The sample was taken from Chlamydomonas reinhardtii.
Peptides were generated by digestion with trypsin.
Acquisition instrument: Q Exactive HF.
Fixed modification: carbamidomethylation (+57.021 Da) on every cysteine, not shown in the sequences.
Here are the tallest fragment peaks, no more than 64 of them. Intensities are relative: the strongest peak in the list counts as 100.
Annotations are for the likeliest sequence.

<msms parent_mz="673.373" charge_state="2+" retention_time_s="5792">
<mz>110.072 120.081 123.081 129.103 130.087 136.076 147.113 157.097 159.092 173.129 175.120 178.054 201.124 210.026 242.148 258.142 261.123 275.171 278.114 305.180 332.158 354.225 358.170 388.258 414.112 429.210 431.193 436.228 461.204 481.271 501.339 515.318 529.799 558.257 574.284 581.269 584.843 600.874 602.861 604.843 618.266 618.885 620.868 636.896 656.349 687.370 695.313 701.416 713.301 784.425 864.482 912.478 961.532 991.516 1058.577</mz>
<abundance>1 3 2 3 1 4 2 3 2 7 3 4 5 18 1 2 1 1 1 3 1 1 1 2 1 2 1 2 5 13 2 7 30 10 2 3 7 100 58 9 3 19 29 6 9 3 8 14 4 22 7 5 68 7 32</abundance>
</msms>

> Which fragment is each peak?
147.113 → y1 +K
275.171 → y2 +Q
388.258 → y3 +I
501.339 → y4 +L
701.416 → y6 +AE
864.482 → y7 +Y
961.532 → y8 +P
481.271 → y8^2
1058.577 → y9 +P
529.799 → y9^2
201.124 → b2 +SL
129.103 → y1-18
130.087 → y1-17
258.142 → y2-17
173.129 → a2
332.158 → int(PYA)
429.210 → int(PPYA)
461.204 → int(PYAE)
558.257 → int(PPYAE)
574.284 → int(PYAEL)
687.370 → int(PYAELI)
136.076 → immonium Y

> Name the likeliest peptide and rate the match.
SLSPPYAELIQK
Reliability: 0.99
Could also be: none

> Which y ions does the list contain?
y1, y2, y3, y4, y6, y7, y8 and y9.

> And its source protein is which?
Betaine lipid synthase (BTA1, Q6DN05), residues 618 to 629.

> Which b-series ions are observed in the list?
b2.